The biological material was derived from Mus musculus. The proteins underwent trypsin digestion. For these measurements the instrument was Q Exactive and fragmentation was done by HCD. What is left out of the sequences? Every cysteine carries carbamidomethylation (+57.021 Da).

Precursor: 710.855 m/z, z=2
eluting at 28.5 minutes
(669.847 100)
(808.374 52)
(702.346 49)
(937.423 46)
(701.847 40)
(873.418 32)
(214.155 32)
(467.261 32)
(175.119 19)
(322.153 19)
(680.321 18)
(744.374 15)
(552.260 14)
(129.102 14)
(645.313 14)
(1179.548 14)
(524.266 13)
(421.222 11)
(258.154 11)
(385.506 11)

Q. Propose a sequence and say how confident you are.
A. QLK[GG]EQQMVM[Oxidation]R
Match confidence: near certain

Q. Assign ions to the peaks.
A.
mz,ion
175.119,y1
322.153,y2
421.222,y3
552.260,y4
680.321,y5
808.374,y6
937.423,y7
1179.548,y8
258.154,y2-CH4SO
873.418,y7-CH4SO
467.261,b3-NH3
214.155,a2
701.847,p-H2O 2+
702.346,p-NH3 2+

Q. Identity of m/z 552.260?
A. m/z 552.260 is due to y4, that is, the last 4 residues (MVMR), charge 1+.